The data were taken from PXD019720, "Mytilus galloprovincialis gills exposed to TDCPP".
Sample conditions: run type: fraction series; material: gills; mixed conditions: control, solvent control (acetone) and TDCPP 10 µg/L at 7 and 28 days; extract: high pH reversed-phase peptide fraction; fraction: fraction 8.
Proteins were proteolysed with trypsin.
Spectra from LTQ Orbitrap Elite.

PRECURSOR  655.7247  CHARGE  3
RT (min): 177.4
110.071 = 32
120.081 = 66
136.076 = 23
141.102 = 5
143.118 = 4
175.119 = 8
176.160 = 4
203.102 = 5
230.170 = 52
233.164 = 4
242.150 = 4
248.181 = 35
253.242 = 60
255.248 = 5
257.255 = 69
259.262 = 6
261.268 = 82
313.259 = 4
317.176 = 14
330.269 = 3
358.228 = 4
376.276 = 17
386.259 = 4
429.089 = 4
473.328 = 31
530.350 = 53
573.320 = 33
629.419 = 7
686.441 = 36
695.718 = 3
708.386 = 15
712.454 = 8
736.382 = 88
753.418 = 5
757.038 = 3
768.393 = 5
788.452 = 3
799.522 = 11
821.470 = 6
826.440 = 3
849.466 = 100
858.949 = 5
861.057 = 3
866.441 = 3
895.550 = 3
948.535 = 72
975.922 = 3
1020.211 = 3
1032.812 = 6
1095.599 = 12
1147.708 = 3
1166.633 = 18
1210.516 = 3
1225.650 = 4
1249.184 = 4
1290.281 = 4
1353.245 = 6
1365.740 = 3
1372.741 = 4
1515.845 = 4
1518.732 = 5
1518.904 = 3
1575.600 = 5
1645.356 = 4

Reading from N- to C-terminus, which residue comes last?
Lysine, i.e. K.

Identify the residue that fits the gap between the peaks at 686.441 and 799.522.
The step is 113.081; leucine or isoleucine (L/I) has residue mass 113.084 and matches it.

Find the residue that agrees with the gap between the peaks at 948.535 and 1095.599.
Here the gap is 147.064, a match for phenylalanine (F) with its residue mass of 147.068.

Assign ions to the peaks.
{"376.276": "y1", "473.328": "y2", "530.350": "y3", "629.419": "y4", "686.441": "y5", "799.522": "y6", "358.228": "b1", "573.320": "b3", "736.382": "b4", "849.466": "b5", "948.535": "b6", "1095.599": "b7", "1166.633": "b8", "708.386": "a4", "821.470": "a5", "242.150": "internal AIG", "120.081": "F immonium", "136.076": "Y immonium", "230.170": "whole tag"}

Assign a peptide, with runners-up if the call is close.
(+229.16)-QTNYLVFAIGVGPK(+229.16) 99%

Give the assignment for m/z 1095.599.
At m/z 1095.599: b7, corresponding to the first 7 residues (QTNYLVF), charge 1+.